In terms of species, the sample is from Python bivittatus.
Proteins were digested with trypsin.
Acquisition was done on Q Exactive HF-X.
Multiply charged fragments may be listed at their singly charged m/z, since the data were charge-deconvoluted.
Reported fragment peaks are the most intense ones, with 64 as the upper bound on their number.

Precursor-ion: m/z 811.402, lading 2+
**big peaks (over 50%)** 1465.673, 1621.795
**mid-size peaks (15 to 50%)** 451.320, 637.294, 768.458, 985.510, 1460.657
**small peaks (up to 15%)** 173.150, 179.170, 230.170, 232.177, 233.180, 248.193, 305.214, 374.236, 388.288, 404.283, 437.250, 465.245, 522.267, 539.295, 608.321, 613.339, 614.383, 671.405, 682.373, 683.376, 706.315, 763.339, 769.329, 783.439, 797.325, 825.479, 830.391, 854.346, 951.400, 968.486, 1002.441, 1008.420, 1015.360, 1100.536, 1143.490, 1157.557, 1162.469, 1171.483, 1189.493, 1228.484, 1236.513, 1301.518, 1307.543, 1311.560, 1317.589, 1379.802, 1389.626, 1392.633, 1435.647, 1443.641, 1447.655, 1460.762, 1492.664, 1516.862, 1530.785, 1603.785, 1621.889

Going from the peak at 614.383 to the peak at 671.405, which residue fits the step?
Subtraction gives 57.022, which matches the residue mass of glycine (G) (57.021).

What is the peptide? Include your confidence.
(tmtpro)-C(cam)GDC(cam)GPGYK(tmtpro)
Confidence in the match: secure, 99%

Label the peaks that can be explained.
451.320: y1, 614.383: y2, 671.405: y3, 768.458: y4, 825.479: y5, 985.510: y6, 1100.536: y7, 1157.557: y8, 465.245: b1, 522.267: b2, 637.294: b3, 797.325: b4, 854.346: b5, 951.400: b6, 1008.420: b7, 1171.483: b8, 968.486: y6-NH3, 437.250: a1, 769.329: a4, 1143.490: a8, 1621.795: precursor, 305.214: cleaved tag

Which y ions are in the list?
y1, y2, y3, y4, y5, y6, y7 and y8.